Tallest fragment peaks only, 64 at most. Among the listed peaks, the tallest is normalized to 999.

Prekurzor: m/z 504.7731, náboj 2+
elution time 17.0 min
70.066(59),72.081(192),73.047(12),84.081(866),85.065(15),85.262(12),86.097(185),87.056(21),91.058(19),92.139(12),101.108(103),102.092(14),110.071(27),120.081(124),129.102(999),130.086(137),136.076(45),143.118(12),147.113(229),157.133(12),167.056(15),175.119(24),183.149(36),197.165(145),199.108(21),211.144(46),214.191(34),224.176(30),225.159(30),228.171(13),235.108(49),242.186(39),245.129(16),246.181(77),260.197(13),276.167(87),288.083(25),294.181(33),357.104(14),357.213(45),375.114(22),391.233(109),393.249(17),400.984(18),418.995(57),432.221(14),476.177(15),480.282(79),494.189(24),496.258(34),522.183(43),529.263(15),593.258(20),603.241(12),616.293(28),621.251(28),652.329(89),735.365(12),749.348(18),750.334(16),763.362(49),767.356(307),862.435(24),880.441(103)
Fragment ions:
| m/z | ion |
|---|---|
| 129.102 | y1-18 |
| 84.081 | imm K-17 |
| 767.356 | y7 |
| 147.113 | y1 |
| 72.081 | imm V |
| 86.097 | imm L/I |
| 130.086 | y1-17 |
| 120.081 | imm F |
| 880.441 | y8 |
| 101.108 | a1 |
| 652.329 | y6 |
| 480.282 | y4 |
| 246.181 | y2 |
| 763.362 | b7 |
| 235.108 | internal SF |
| 357.213 | b3 |
| 242.186 | b2 |
| 496.258 | parent-17(2+) |
| 214.191 | a2 |
| 225.159 | b2-17 |
| 224.176 | b2-18 |
| 616.293 | b6 |
| 288.083 | internal N(+0.98)GD |
| 862.435 | b8 |
| 375.114 | internal N(+0.98)GDS |
| 199.108 | b4-17(2+) |
| 749.348 | y7-18 |
| 393.249 | y3 |
| 750.334 | y7-17 |
| 529.263 | b5 |
| 228.171 | y2-18 |
| 735.365 | a7 |
Assignment: KIN(+0.98)GDSFVK
Match probability: 99%
Runners-up: none close
Calculated mass: 1007.5288 Da | Precursor mass error: +2.9 ppm | Explained intensity: 80% | Bonds covered: 7 of 8 | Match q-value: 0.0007 | Taxon: Acetivibrio thermocellus | Order taken from the database: G4-D5

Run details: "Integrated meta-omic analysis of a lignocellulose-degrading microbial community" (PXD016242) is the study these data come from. Conditions of this sample: organism: SEM1b microbial consortium (Ruminiclostridium thermocellum, Coprothermobacter proteolyticus, Methanothermobacter thermautotrophicus and others); material: cells from culture; medium: spruce cellulose medium; time: 23 h. The digest was prepared with trypsin. Acquired on Q Exactive with HCD.